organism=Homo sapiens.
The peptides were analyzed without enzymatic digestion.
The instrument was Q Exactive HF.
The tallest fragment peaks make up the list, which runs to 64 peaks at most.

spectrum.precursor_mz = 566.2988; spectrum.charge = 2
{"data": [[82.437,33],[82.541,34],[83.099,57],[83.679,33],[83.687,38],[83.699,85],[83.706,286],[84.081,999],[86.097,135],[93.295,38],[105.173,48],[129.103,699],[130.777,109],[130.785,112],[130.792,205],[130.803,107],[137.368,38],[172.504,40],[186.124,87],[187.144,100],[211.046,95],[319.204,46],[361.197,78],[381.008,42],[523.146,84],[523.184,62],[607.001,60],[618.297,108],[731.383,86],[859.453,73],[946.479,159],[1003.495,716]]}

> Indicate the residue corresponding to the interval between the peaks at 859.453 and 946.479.
Observed difference: 87.026. Matching residue: serine (S). Residue mass: 87.032.

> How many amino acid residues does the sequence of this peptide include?
The peptide is 9 residues long.

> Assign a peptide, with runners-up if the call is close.
KGSQLQERW
Probability correct: 99%

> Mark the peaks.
[(361.20, "y2"), (618.30, "y4"), (731.38, "y5"), (859.45, "y6"), (946.48, "y7"), (1003.50, "y8"), (186.12, "b2"), (84.08, "imm. K-NH3"), (86.10, "imm. L/I")]